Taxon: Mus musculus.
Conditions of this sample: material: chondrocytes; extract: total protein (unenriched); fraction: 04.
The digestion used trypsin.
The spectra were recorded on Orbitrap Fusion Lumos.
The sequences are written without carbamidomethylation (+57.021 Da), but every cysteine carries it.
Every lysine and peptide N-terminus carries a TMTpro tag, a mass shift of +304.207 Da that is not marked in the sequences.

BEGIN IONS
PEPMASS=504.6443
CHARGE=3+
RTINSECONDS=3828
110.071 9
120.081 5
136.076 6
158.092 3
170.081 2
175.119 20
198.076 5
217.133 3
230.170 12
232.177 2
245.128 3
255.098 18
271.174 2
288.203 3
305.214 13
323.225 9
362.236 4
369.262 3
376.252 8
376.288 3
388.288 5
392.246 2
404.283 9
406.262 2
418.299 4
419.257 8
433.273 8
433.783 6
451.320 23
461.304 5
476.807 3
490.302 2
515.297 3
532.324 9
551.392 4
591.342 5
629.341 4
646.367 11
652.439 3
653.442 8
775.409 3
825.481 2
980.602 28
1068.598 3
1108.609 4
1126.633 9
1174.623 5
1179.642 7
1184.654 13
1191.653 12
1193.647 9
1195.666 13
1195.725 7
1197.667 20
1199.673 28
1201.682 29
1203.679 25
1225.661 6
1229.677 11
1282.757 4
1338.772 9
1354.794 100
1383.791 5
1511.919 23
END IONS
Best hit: KENPFLR 99%
Modified residues: only the fixed ones; Formula: C57[13C]14H116N14[15N]4O17; Precursor error: -0.4 ppm; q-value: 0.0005; Source protein: Cytoskeleton-associated protein 5 (Ckap5, A2AGT5); Residues: 989-995; Measured neutral mass: 1510.911 Da; Order not shown by the fragments: P4-F5
Peak identities:
120.08 → imm. F
158.09 → y1-NH3
175.12 → y1
271.17 → y2-NH3
288.20 → y2
305.21 → whole tag
369.26 → b1++
433.78 → b2++
515.30 → y4-NH3
532.32 → y4
629.34 → y5-NH3
646.37 → y5
775.41 → y6
980.60 → b3
1511.92 → prec